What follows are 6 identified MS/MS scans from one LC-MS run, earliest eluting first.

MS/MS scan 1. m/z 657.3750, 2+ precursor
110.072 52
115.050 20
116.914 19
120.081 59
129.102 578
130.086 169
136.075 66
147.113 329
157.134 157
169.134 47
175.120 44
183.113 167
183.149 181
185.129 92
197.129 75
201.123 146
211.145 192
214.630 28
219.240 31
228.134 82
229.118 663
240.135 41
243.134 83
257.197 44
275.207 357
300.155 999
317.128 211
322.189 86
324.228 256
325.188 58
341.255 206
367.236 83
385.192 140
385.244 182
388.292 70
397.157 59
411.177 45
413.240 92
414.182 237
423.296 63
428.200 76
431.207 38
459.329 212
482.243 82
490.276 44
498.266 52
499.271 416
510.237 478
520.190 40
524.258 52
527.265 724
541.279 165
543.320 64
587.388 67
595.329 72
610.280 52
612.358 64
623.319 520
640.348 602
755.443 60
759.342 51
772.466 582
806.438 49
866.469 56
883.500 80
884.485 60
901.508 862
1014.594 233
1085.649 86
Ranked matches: {"LDALENAQAIKK": "99%"}
From protein: NLR family member X1 (NLRX1, Q86UT6); Taxon: Homo sapiens; Order not fixed by the main ion series: L1-D2, N6-A7
Explained peaks:
y(1)-H2O+	129.102
y(1)-NH3+	130.086
y(1)+	147.113
internal-AL-CO	157.134
internal-AL	185.129
a(2)+	201.123
b(2)+	229.118
internal-LE	243.134
y(2)-H2O+	257.197
y(2)+	275.207
b(3)+	300.155
a(4)+	385.244
y(3)+	388.292
b(4)+	413.240
y(4)+	459.329
y(10)++	543.320
y(5)+	587.388
y(7)-NH3+	755.443
y(7)+	772.466
y(8)-H2O+	883.500
y(8)-NH3+	884.485
y(8)+	901.508
y(9)+	1014.594

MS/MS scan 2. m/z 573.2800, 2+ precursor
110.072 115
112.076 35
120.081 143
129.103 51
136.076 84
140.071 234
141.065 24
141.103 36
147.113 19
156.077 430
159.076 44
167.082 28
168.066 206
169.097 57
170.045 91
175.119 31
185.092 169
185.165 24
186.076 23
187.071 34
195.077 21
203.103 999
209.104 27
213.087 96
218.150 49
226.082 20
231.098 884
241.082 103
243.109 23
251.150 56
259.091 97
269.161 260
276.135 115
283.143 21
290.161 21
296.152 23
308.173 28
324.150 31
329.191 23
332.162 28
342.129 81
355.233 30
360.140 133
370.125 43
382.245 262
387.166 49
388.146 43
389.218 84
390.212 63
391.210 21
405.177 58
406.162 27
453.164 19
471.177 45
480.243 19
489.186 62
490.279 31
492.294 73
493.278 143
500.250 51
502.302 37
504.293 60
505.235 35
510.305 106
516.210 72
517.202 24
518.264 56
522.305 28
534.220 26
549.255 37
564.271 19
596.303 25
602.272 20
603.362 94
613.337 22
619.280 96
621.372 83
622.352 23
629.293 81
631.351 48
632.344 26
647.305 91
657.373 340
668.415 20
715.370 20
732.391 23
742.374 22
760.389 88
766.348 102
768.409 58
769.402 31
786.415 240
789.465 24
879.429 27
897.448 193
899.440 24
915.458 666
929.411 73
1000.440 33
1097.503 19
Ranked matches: {"TEEEFQLLH": "99%"}
From protein: NLR family member X1 (NLRX1, Q86UT6); Taxon: Homo sapiens; Order not fixed by the main ion series: T1-E2
Explained peaks:
immonium H	110.072
immonium F	120.081
y(1)+	156.077
a(2)+	203.103
b(2)-H2O+	213.087
b(2)+	231.098
internal-EE-H2O	241.082
y(2)-H2O+	251.150
internal-EE	259.091
y(2)+	269.161
internal-FQ	276.135
y(5)++	329.191
b(3)-H2O+	342.129
internal-QLL	355.233
b(3)+	360.140
y(3)+	382.245
internal-EFQ-H2O	387.166
internal-FQL	389.218
internal-EFQ	405.177
internal-EEF	406.162
b(4)-H2O+	471.177
b(4)+	489.186
y(4)-H2O+	492.294
y(4)-NH3+	493.278
internal-FQLL	502.302
y(4)+	510.305
internal-EFQL	518.264
internal-EEFQ	534.220
precursor-H2O++	564.271
y(5)+	657.373
y(6)-H2O+	768.409
y(6)+	786.415
y(7)-H2O+	897.448
y(7)+	915.458

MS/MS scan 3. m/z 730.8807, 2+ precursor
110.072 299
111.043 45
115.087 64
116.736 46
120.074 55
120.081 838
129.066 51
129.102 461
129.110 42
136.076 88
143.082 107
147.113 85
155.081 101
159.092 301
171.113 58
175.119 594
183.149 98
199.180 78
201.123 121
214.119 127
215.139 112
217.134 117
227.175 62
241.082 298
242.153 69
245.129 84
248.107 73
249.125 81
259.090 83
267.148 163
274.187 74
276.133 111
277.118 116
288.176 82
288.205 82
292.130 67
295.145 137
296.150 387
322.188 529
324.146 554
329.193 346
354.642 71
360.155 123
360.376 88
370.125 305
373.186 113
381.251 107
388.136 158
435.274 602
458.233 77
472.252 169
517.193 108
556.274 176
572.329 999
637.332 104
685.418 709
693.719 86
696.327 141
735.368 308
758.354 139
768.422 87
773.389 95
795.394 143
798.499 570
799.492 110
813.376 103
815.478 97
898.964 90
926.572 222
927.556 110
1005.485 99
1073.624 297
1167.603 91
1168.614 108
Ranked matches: {"EEEFQLLHIFR": "99%"}
From protein: NLR family member X1 (NLRX1, Q86UT6); Taxon: Homo sapiens; Order not fixed by the main ion series: none
Explained peaks:
immonium H	110.072
immonium F	120.081
y(1)+	175.119
internal-LL-CO	199.180
internal-LL	227.175
b(2)-H2O+	241.082
internal-EF-CO	249.125
b(2)+	259.090
internal-FQ	276.133
internal-EF	277.118
y(2)+	322.188
b(3)-H2O+	370.125
b(3)+	388.136
y(3)+	435.274
b(4)-H2O+	517.193
y(4)+	572.329
y(5)+	685.418
y(6)+	798.499
y(7)+	926.572
y(8)+	1073.624

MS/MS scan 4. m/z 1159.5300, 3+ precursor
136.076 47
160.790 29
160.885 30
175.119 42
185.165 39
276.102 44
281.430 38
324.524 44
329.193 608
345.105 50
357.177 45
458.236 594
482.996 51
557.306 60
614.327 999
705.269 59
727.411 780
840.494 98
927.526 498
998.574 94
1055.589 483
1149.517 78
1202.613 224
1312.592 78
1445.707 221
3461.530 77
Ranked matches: {"VLEMFREEDYYNDDVLDQM(ox)GASILGVEGPR": "90%"}
From protein: NLR family member X1 (NLRX1, Q86UT6); Taxon: Homo sapiens; Order not fixed by the main ion series: V1-D9, Y11-L16, D17-Q18, G20-A21, G28-P29
Explained peaks:
immonium Y	136.076
y(1)+	175.119
a(2)+	185.165
internal-QM(ox)	276.102
y(3)+	329.193
internal-NDD	345.105
internal-LDQ	357.177
y(4)+	458.236
y(5)+	557.306
y(6)+	614.327
y(7)+	727.411
y(8)+	840.494
y(9)+	927.526
y(11)+	1055.589
b(9)+	1149.517
y(12)+	1202.613
b(10)+	1312.592
y(14)+	1445.707

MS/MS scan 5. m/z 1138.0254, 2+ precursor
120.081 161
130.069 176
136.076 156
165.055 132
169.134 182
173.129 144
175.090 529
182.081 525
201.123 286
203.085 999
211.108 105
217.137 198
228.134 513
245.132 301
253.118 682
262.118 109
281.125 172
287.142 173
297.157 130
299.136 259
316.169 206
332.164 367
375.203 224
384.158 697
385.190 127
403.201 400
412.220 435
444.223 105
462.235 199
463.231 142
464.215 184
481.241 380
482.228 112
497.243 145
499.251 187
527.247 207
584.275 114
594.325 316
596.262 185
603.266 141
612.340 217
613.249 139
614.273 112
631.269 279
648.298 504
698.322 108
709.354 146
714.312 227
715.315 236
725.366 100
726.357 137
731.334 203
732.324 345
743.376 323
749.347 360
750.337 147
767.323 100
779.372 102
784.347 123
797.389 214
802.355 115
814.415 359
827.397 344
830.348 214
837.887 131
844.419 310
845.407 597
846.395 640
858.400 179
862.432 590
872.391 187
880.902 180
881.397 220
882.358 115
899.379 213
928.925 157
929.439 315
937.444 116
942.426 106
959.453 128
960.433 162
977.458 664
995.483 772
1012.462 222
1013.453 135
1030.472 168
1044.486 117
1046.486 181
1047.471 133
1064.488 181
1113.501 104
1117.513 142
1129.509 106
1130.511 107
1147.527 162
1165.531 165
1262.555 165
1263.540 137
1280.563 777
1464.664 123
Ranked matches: {"LNFSGETLDSTDPSNLSLMAY": "99%"}
From protein: NLR family member X1 (NLRX1, Q86UT6); Taxon: Homo sapiens; Order not fixed by the main ion series: L1-N2, G5-E6, P13-L16
Explained peaks:
immonium F	120.081
immonium Y	136.076
internal-LS-CO	173.129
internal-MA-CO	175.090
y(1)+	182.081
internal-LS	201.123
internal-MA	203.085
b(2)-NH3+	211.108
internal-LM-CO	217.137
b(2)+	228.134
internal-LM	245.132
y(2)+	253.118
internal-NF	262.118
internal-PSN-H2O	281.125
internal-PSN	299.136
internal-LMA	316.169
internal-SLM	332.164
b(3)+	375.203
y(3)+	384.158
internal-SLMA	403.201
internal-PSNL	412.220
b(4)-H2O+	444.223
b(4)+	462.235
y(4)+	497.243
internal-PSNLS	499.251
y(5)+	584.275
internal-PSNLSL	612.340
b(6)-NH3+	631.269
b(6)+	648.298
b(7)-H2O+	731.334
b(7)-NH3+	732.324
b(7)+	749.347
b(8)-H2O+	844.419
b(8)-NH3+	845.407
b(8)+	862.432
b(9)-H2O+	959.453
b(9)-NH3+	960.433
b(9)+	977.458
y(9)+	995.483
b(10)-H2O+	1046.486
b(10)-NH3+	1047.471
b(10)+	1064.488
precursor-NH3++	1129.509
b(11)-H2O+	1147.527
b(11)+	1165.531
b(12)-H2O+	1262.555
b(12)-NH3+	1263.540
b(12)+	1280.563

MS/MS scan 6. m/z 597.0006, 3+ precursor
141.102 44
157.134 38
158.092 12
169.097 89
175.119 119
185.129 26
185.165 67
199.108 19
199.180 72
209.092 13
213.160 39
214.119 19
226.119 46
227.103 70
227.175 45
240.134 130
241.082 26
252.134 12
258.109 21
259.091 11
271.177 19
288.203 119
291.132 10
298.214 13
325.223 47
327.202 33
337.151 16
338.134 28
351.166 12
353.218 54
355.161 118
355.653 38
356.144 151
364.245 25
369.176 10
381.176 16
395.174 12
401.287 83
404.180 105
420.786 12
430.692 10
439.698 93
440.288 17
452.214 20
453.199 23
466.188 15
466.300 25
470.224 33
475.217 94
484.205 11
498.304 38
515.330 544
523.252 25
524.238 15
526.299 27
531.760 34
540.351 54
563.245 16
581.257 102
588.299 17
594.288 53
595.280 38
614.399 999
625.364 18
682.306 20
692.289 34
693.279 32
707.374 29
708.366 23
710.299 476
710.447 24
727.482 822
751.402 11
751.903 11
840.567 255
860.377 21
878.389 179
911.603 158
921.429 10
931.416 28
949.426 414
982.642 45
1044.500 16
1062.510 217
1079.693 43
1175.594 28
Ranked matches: {"PEEPQEPAAIIVNLLR": "99%"}
From protein: NLR family member X1 (NLRX1, Q86UT6); Taxon: Homo sapiens; Order not fixed by the main ion series: P1-E2
Explained peaks:
internal-PA-CO	141.102
internal-AI-CO	157.134
y(1)-NH3+	158.092
internal-PA	169.097
y(1)+	175.119
internal-AI	185.129
internal-IV-CO	185.165
a(2)+	199.108
internal-II-CO	199.180
b(2)-H2O+	209.092
internal-IV	213.160
internal-VN	214.119
internal-PQ	226.119
b(2)+	227.103
internal-II	227.175
internal-PAA	240.134
internal-EE-H2O	241.082
internal-QE	258.109
internal-EE	259.091
y(2)-NH3+	271.177
y(2)+	288.203
internal-AII	298.214
internal-IVN	327.202
internal-EPQ-H2O	337.151
b(3)-H2O+	338.134
internal-PAAI	353.218
internal-EPQ	355.161
b(3)+	356.144
y(6)++	364.245
internal-EPAA	369.176
y(3)+	401.287
y(7)++	420.786
internal-IIVN	440.288
internal-PQEP	452.214
b(4)+	453.199
internal-PAAII	466.300
internal-EEPQ	484.205
y(4)-NH3+	498.304
y(4)+	515.330
internal-PQEPA	523.252
y(10)++	540.351
b(5)-H2O+	563.245
b(5)+	581.257
internal-PQEPAA	594.288
y(5)+	614.399
a(6)+	682.306
b(6)-H2O+	692.289
b(6)-NH3+	693.279
b(6)+	710.299
y(6)+	727.482
y(7)+	840.567
b(8)-H2O+	860.377
b(8)+	878.389
y(8)+	911.603
a(9)+	921.429
b(9)-H2O+	931.416
b(9)+	949.426
y(9)+	982.642
b(10)-H2O+	1044.500
b(10)+	1062.510
y(10)+	1079.693
b(11)+	1175.594

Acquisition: The sample analysed here came from Homo sapiens. MS/MS fragmentation: HCD.